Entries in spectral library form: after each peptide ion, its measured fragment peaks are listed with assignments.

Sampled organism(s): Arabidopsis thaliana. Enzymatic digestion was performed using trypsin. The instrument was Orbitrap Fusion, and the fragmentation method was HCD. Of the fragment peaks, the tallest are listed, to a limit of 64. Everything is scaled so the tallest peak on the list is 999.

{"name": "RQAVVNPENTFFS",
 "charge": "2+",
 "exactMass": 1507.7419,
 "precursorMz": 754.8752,
 "peaks": [[103.054, 29], [120.071, 25], [120.080, 660, "imm. F"], [175.118, 38], [181.619, 52], [181.639, 77], [193.156, 23], [198.087, 74, "NT-H2O internal"], [199.108, 48, "PE-CO internal"], [214.117, 30, "VN internal"], [216.097, 68, "NT internal"], [221.129, 50, "TF-CO internal"], [227.102, 83, "PE internal"], [231.063, 29], [235.107, 44, "y2-H2O"], [249.123, 49, "TF internal"], [253.117, 166, "y2"], [267.149, 88, "FF-CO internal"], [292.073, 27], [295.144, 65, "FF internal"], [299.134, 23], [334.689, 47], [341.145, 140, "NPE internal"], [345.149, 28], [382.175, 32, "y3-H2O"], [383.221, 85, "b7++"], [406.173, 33], [424.183, 126], [427.276, 30, "a4"], [433.742, 32], [435.271, 62], [439.228, 51, "b8-NH3++"], [442.192, 44, "PENT internal"], [447.740, 67, "b8++"], [455.204, 26], [455.272, 112, "b4"], [504.769, 35, "b9++"], [526.345, 96, "a5"], [533.274, 32], [537.768, 38], [546.282, 396, "b10-H2O++"], [554.341, 289, "b5"], [555.288, 250, "b10++"], [561.262, 27], [571.252, 33], [605.822, 39], [640.391, 78, "a6"], [651.353, 50, "b6-NH3"], [668.383, 999, "b6"], [745.873, 343, "parent-H2O++"], [765.434, 35, "b7"], [785.023, 32], [841.364, 44, "y7"], [866.479, 69, "a8"], [894.478, 400, "b8"], [947.339, 46], [992.460, 35], [1008.522, 140, "b9"], [1065.541, 97], [1081.566, 119, "a10"], [1091.554, 231, "b10-H2O"], [1109.567, 192, "b10"], [1228.639, 221, "a11"], [1256.632, 174, "b11"]]}
Confidence: very high